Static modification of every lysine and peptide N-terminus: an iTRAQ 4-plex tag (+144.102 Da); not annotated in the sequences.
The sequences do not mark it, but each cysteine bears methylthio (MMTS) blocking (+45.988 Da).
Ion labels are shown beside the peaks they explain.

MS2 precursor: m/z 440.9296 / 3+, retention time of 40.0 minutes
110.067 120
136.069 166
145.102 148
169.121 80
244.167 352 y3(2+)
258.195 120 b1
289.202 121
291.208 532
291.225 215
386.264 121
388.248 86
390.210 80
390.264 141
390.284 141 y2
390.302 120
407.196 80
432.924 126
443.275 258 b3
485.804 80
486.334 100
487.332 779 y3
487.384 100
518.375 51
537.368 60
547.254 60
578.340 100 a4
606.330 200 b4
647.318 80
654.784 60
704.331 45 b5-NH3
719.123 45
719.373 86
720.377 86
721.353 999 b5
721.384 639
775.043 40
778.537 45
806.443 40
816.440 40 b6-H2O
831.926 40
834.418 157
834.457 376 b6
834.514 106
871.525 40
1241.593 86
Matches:
#1 IQGYDIPVK (confident, 99%)
Modifications: only the fixed ones; Molecular formula: C56[13C]6H101N13[15N]2O16; Cleavages seen: 6 of 8; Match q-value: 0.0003; Order not shown by the fragments: Q2-G3, V8-K9

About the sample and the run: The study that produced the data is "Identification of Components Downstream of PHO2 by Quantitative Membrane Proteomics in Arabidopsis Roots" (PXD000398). Derived from Arabidopsis thaliana. The study searched for proteins downstream of the ubiquitin-conjugating enzyme PHO2 in Arabidopsis roots. It used iTRAQ-labelled quantitative membrane proteomics, comparing wild type and the pho2 mutant under two phosphate growth conditions, with SCX-fractionated replicate sets. Sample conditions: material: root; fraction: SCX fraction 48. Cleaved with trypsin. MS used: TripleTOF 5600.